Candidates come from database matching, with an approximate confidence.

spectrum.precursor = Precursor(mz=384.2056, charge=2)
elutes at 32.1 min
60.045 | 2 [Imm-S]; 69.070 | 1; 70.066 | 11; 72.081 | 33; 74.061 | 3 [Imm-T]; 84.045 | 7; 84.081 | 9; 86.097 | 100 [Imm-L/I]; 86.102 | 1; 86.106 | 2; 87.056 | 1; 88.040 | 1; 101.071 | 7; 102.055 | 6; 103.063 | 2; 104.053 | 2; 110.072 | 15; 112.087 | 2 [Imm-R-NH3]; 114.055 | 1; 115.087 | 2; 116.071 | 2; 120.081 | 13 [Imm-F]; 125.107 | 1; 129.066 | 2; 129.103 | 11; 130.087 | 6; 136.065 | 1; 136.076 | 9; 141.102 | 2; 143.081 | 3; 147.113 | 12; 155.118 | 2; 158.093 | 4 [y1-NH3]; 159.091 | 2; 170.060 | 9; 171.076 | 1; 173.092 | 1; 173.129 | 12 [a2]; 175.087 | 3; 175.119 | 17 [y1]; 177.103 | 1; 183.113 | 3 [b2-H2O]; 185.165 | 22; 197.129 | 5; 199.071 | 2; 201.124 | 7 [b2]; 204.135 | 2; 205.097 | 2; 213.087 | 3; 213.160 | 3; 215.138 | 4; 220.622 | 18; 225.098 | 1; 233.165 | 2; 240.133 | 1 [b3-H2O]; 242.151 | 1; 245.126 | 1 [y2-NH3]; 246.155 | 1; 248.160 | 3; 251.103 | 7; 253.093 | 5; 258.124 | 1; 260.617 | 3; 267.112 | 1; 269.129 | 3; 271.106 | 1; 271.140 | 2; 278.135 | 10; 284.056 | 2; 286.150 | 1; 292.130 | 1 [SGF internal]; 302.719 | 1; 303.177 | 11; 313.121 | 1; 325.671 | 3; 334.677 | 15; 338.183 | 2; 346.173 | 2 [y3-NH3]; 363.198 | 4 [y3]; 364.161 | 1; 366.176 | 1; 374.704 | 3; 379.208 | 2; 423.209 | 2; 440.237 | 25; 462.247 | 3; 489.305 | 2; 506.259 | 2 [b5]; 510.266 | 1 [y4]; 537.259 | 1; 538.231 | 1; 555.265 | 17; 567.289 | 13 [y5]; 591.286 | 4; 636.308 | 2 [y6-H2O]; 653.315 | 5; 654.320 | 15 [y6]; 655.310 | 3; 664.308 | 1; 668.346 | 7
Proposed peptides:
#1 LSGFTSR | 99%
Mods: none; Calculated monoisotopic mass: 766.3974 Da; Precursor error: -0.9 ppm; Matched intensity: 35%; Bonds covered: 6 of 6; Protein: Peroxisomal Membrane Protein related (pmp-2, Q18598); Neutral mass: 766.397 Da

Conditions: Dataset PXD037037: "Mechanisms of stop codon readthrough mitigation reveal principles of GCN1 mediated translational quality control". The study covers Caenorhabditis elegans and Homo sapiens. Enzyme: trypsin. The spectra come from Q Exactive HF, and fragmentation was by HCD.